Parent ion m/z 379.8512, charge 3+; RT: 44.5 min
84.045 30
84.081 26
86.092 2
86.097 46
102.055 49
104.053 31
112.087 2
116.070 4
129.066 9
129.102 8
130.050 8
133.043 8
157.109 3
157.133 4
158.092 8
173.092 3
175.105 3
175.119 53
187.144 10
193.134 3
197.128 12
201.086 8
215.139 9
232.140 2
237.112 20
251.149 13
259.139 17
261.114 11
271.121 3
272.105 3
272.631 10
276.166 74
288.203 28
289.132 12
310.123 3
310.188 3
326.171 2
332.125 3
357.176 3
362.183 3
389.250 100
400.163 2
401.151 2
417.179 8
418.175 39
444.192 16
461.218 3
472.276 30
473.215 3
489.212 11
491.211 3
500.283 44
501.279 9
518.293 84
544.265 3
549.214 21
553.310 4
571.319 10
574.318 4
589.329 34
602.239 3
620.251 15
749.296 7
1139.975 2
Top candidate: C(+57.02)KEMAELTR
Confidence: 0.99
PTMs: carbamidomethylation on C1
Error: -0.0 ppm
Share of listed intensity explained: 77%
Protein: Spectrin beta chain, non-erythrocytic 1 (Sptbn1, Q62261)
Location: 831-839
Taxon: Mus musculus
Neutral mass: 1136.532 Da
Residues the ladder does not order: C1-K2
Peak annotations:
84.045: immonium E-H2O
84.081: immonium K-NH3
86.097: immonium L/I
102.055: immonium E
104.053: immonium M
112.087: immonium R-NH3
133.043: a_1
157.109: y_1-H2O
158.092: y_1-NH3
173.092: internal-AE-CO
175.119: y_1
187.144: internal-LT-CO
197.128: internal-LT-H2O
201.086: internal-AE
215.139: internal-LT
259.139: y_2-NH3
271.121: b_2-H2O
272.105: b_2-NH3
276.166: y_2
289.132: b_2
332.125: internal-EMA
389.250: y_3
400.163: b_3-H2O
401.151: b_3-NH3
418.175: b_3
473.215: b_8-H2O++
500.283: y_4-H2O
518.293: y_4
549.214: b_4
571.319: y_5-H2O
589.329: y_5
602.239: b_5-H2O
620.251: b_5
749.296: b_6

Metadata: The biological source of the sample is Mus musculus. The sample: material: whole brain lysate immunoprecipitate; treatment: anti-Gαo IP, GDP; dose: 100 µM nucleotide; extract: gel plug in-gel tryptic digest. Enzymatic digestion was performed using trypsin. Data acquired on Q Exactive Plus.